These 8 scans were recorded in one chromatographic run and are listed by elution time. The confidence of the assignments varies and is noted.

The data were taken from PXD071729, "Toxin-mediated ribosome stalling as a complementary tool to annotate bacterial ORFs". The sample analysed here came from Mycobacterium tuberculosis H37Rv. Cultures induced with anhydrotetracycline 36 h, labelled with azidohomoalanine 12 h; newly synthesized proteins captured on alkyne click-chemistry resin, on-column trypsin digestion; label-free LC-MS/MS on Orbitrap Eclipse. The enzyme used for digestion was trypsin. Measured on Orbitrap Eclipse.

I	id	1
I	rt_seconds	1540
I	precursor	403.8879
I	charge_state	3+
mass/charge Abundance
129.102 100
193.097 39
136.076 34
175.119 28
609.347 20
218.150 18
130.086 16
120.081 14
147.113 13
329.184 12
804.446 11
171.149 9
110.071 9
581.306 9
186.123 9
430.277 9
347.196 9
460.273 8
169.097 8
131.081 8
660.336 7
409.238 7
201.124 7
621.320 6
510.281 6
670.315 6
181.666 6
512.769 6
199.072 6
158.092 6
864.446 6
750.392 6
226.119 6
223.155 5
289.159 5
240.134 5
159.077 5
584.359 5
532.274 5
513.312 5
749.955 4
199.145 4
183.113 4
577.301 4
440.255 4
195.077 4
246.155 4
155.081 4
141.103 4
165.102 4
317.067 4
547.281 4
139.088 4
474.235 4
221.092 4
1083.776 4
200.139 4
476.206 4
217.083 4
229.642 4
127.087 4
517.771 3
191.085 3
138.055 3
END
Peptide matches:
1. GKGYSEKLEAK [0.99]
PTMs: none
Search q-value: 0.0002
From protein: Probable fatty oxidation protein FadB (fadB, O53872)
Taxon: Mycobacterium tuberculosis
What each peak is: 147.113 is y1+ | 218.150 is y2+ | 347.196 is y3+ | 460.273 is y4+ | 804.446 is y7+ | 512.769 is y9++ | 186.123 is b2+ | 532.274 is b10++ | 129.102 is y1-H2O+ | 130.086 is y1-NH3+ | 200.139 is y2-H2O+ | 201.124 is y2-NH3+ | 329.184 is y3-H2O+ | 169.097 is b2-NH3+ | 226.119 is b3-NH3+ | 136.076 is imm(Y)

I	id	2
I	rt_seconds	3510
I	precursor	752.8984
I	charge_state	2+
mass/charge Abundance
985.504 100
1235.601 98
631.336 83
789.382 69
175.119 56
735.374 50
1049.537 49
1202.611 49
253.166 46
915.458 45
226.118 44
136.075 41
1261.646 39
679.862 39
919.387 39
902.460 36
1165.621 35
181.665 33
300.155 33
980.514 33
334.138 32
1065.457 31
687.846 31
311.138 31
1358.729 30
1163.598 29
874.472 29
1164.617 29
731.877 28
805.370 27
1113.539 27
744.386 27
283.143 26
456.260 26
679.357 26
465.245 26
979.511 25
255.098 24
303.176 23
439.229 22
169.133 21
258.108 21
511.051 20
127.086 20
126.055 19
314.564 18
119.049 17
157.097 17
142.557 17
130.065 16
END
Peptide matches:
1. LRGEFISAAQEAGR [0.99]
PTMs: none
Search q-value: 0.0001
From protein: Pup--protein ligase (pafA, P9WNU7)
Taxon: Mycobacterium tuberculosis
What each peak is: 175.119 is y1+ | 303.176 is y3+ | 789.382 is y8+ | 902.460 is y9+ | 1049.537 is y10+ | 1235.601 is y12+ | 456.260 is b4+ | 874.472 is b8+ | 1202.611 is b11+ | 687.846 is y13-NH3++ | 253.166 is b2-NH3+ | 439.229 is b4-NH3+ | 744.386 is precursor-NH3++ | 258.108 is EAG internal | 334.138 is GEF internal

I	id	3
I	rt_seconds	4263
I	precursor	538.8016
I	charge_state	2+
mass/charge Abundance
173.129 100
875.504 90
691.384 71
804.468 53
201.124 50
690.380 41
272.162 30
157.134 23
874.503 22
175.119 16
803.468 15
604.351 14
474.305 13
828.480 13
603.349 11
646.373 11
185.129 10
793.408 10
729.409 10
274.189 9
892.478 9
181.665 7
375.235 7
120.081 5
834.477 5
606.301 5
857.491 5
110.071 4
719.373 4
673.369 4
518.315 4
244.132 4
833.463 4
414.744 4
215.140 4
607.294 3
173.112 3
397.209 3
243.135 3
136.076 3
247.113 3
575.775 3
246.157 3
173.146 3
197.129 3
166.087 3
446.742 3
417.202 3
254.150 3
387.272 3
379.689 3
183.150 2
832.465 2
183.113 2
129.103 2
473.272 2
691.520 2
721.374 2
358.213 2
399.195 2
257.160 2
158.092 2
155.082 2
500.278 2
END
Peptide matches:
1. AIVM[Oxidation]QMLVR [0.90]
PTMs: oxidation on M4
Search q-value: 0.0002
From protein: Acetoacetate decarboxylase (Rv3519, O53564)
Taxon: Mycobacterium tuberculosis
What each peak is: 175.119 is y1+ | 274.189 is y2+ | 387.272 is y3+ | 518.315 is y4+ | 646.373 is y5+ | 793.408 is y6+ | 397.209 is y6++ | 892.478 is y7+ | 446.742 is y7++ | 185.129 is b2+ | 158.092 is y1-NH3+ | 257.160 is y2-NH3+ | 729.409 is y6-CH4SO+ | 828.480 is y7-CH4SO+ | 414.744 is y7-CH4SO++ | 157.134 is a2+
Likely also present: SLALSEVTVR (2+, m/z 537.81): 201.124 is b2+ | 272.162 is b3+ | 375.235 is y3+ | 474.305 is y4+ | 603.349 is y5+ | 690.380 is y6+ | 803.468 is y7+ | 874.503 is y8+

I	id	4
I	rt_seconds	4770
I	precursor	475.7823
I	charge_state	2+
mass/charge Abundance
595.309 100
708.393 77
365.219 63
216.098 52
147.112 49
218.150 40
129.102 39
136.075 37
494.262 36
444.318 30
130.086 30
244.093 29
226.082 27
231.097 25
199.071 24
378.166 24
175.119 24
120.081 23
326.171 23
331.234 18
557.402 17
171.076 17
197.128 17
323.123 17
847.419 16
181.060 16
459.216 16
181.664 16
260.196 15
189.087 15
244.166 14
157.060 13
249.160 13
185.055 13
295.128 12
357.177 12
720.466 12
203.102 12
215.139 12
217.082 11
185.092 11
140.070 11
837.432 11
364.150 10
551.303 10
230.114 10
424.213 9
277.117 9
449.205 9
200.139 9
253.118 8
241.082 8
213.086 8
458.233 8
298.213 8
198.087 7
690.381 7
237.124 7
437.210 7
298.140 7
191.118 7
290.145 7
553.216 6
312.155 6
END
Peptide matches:
1. ETYILALK [0.99]
PTMs: none
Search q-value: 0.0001
From protein: Possible osmoprotectant (Glycine betaine/carnitine/choline/L-proline) binding lipoprotein ProX (proX, O69725)
Taxon: Mycobacterium tuberculosis
What each peak is: 147.112 is y1+ | 260.196 is y2+ | 331.234 is y3+ | 444.318 is y4+ | 557.402 is y5+ | 720.466 is y6+ | 231.097 is b2+ | 129.102 is y1-H2O+ | 130.086 is y1-NH3+ | 213.086 is b2-H2O+ | 203.102 is a2+ | 298.213 is ILA internal | 136.075 is imm(Y)

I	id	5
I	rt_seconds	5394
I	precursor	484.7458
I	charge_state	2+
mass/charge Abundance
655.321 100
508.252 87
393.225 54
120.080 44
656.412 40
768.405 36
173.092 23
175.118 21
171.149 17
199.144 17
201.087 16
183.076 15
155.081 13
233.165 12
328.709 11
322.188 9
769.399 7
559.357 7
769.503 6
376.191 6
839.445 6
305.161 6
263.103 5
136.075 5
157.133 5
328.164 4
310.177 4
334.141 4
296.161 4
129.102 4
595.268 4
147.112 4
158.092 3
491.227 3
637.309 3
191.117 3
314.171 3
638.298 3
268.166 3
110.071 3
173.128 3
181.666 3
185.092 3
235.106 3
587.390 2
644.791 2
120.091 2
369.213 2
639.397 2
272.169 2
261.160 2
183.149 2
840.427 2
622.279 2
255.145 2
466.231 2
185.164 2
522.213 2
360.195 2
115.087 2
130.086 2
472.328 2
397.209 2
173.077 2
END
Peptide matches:
1. EALFDAFR [0.99]
PTMs: none
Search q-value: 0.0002
From protein: DNA 3'-5' helicase XPB (XPB, O53873)
Taxon: Mycobacterium tuberculosis
What each peak is: 175.118 is y1+ | 322.188 is y2+ | 393.225 is y3+ | 508.252 is y4+ | 655.321 is y5+ | 328.164 is y5++ | 768.405 is y6+ | 839.445 is y7+ | 201.087 is b2+ | 314.171 is b3+ | 158.092 is y1-NH3+ | 305.161 is y2-NH3+ | 491.227 is y4-NH3+ | 637.309 is y5-H2O+ | 638.298 is y5-NH3+ | 183.076 is b2-H2O+ | 296.161 is b3-H2O+ | 173.092 is a2+ | 233.165 is LF-CO internal | 235.106 is FD-CO internal | 261.160 is LF internal | 263.103 is FD internal | 334.141 is FDA internal | 120.080 is imm(F)

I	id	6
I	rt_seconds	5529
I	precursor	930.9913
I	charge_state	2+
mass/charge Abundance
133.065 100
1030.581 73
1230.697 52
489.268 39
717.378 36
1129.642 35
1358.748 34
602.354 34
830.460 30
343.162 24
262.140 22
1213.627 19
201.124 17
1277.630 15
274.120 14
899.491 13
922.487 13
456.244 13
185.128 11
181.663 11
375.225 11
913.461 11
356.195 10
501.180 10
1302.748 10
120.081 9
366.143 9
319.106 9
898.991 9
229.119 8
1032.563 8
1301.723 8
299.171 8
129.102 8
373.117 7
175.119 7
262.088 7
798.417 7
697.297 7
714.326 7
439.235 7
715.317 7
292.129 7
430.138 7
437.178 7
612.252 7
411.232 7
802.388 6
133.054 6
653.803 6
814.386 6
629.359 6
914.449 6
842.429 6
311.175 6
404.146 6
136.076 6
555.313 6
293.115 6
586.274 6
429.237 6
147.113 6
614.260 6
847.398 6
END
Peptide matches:
1. IANGM[Oxidation]GATVTVLDINIDK [0.99]
PTMs: oxidation on M5
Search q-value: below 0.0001
From protein: Alanine dehydrogenase (ald, P9WQB1)
Taxon: Mycobacterium tuberculosis
What each peak is: 147.113 is y1+ | 262.140 is y2+ | 375.225 is y3+ | 489.268 is y4+ | 602.354 is y5+ | 717.378 is y6+ | 830.460 is y7+ | 1030.581 is y9+ | 1129.642 is y10+ | 1230.697 is y11+ | 1301.723 is y12+ | 1358.748 is y13+ | 185.128 is b2+ | 299.171 is b3+ | 356.195 is b4+ | 129.102 is y1-H2O+ | 439.235 is b5-CH4SO+ | 614.260 is b7-NH3+ | 714.326 is b8-H2O+ | 715.317 is b8-NH3+ | 814.386 is b9-NH3+ | 914.449 is b10-H2O+ | 898.991 is precursor-CH4SO++ | 922.487 is precursor-NH3++ | 201.124 is TV internal | 229.119 is LD internal | 262.088 is GM[Oxidation]G internal | 319.106 is NGM[Oxidation] internal | 343.162 is DIN internal | 429.237 is TVLD internal | 456.244 is LDIN internal | 899.491 is precursor-CH4SO++ isotope

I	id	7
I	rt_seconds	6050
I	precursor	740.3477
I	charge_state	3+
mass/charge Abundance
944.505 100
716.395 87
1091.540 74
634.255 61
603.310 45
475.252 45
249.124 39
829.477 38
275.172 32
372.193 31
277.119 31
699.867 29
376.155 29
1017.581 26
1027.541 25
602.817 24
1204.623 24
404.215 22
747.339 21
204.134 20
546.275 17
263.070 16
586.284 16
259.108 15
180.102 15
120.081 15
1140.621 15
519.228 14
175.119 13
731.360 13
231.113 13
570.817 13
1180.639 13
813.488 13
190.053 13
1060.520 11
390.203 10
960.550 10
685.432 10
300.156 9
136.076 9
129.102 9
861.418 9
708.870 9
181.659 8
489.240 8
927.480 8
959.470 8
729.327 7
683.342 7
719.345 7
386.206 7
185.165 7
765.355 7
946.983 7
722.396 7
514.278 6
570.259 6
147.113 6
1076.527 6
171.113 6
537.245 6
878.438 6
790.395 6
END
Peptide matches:
1. [Acetyl]-M[Oxidation]QPGGDMSALLAQAQQMQQK [0.65]
2. [Acetyl]-MQPGGDM[Oxidation]SALLAQAQQMQQK [0.20]
From protein: Nucleoid-associated protein Rv3716c (Rv3716c, P9WNR9)
Taxon: Mycobacterium tuberculosis
What each peak is (best match): 147.113 is y1+ | 275.172 is y2+ | 790.395 is y6+ | 861.418 is y7+ | 1060.520 is y9+ | 190.053 is b1+ | 129.102 is y1-H2O+ | 386.206 is y3-NH3+
Likely also present: EFLM[Oxidation]DLLQAEAGK (2+, m/z 740.87): 204.134 is y2+ | 277.119 is b2+ | 390.203 is b3+ | 404.215 is y4+ | 475.252 is y5+ | 603.310 is y6+ | 716.395 is y7+ | 829.477 is y8+ | 878.438 is b7+ | 944.505 is y9+ | 1091.540 is y10+ | 1204.623 is y11+

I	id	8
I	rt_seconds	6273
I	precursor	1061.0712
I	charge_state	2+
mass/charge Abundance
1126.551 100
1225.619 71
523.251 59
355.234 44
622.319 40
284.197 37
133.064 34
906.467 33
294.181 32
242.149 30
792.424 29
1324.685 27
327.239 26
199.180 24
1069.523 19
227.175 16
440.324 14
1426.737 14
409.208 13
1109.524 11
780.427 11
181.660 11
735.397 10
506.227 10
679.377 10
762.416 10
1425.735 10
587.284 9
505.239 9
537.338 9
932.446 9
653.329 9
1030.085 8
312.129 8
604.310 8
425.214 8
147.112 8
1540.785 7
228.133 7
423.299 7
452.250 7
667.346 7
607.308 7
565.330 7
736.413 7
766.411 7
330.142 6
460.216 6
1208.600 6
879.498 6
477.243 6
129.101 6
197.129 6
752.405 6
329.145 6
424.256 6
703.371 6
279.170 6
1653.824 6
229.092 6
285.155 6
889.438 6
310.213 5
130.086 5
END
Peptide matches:
1. LLGALNNTVVGYNGLVNDFK [0.99]
PTMs: none
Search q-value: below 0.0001
From protein: Phospholipase C B (plcB, P9WIB3)
Taxon: Mycobacterium tuberculosis
What each peak is: 147.112 is y1+ | 294.181 is y2+ | 409.208 is y3+ | 523.251 is y4+ | 622.319 is y5+ | 735.397 is y6+ | 792.424 is y7+ | 906.467 is y8+ | 1069.523 is y9+ | 1126.551 is y10+ | 1225.619 is y11+ | 1324.685 is y12+ | 1425.735 is y13+ | 1653.824 is y15+ | 227.175 is b2+ | 284.197 is b3+ | 355.234 is b4+ | 129.101 is y1-H2O+ | 130.086 is y1-NH3+ | 505.239 is y4-H2O+ | 506.227 is y4-NH3+ | 604.310 is y5-H2O+ | 889.438 is y8-NH3+ | 1109.524 is y10-NH3+ | 1208.600 is y11-NH3+ | 565.330 is b6-NH3+ | 679.377 is b7-NH3+ | 780.427 is b8-NH3+ | 879.498 is b9-NH3+ | 199.180 is a2+ | 327.239 is a4+ | 228.133 is LN internal | 229.092 is NN internal | 242.149 is LGA internal | 285.155 is NGL internal | 312.129 is NNT-H2O internal | 329.145 is VND internal | 330.142 is NNT internal | 1426.737 is y13+ isotope